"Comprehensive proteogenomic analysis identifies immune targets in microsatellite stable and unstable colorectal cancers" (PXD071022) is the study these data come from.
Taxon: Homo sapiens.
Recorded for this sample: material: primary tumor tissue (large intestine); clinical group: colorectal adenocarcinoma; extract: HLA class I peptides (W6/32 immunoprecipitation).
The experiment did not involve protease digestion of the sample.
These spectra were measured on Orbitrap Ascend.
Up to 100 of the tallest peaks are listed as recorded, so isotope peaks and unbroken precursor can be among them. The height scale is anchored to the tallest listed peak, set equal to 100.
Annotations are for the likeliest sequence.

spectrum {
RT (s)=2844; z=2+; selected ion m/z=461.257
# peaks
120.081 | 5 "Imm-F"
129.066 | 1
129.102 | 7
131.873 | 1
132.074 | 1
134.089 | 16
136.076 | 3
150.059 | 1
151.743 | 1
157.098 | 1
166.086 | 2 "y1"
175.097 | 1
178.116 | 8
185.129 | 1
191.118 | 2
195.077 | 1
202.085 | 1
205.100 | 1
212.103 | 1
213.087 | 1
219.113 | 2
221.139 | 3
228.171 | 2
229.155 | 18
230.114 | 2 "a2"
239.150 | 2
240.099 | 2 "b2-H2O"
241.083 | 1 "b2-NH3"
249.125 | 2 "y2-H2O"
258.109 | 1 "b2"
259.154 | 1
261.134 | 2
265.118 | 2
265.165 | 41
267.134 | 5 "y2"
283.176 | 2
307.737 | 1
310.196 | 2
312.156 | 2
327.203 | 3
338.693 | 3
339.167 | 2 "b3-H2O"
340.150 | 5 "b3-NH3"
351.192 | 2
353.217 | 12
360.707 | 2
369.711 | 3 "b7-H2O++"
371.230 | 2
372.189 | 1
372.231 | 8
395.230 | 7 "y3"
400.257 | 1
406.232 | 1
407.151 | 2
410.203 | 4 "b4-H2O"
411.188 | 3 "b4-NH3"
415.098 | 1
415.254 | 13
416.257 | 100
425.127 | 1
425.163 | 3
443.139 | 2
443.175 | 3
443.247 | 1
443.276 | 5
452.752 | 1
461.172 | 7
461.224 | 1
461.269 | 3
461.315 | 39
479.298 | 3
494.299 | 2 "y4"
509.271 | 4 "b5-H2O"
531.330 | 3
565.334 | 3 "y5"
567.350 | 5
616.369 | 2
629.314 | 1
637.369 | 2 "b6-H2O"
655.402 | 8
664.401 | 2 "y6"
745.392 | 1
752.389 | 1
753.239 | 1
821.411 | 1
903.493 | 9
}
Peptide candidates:
#1 QEVAVKTF [99%]
Formula: C42H68N10O13
Bonds covered: 6 of 7
Source protein: 2-5A-dependent ribonuclease (RNASEL, Q05823)
Residues: 387-394
Residues whose order the peaks leave open: Q1-E2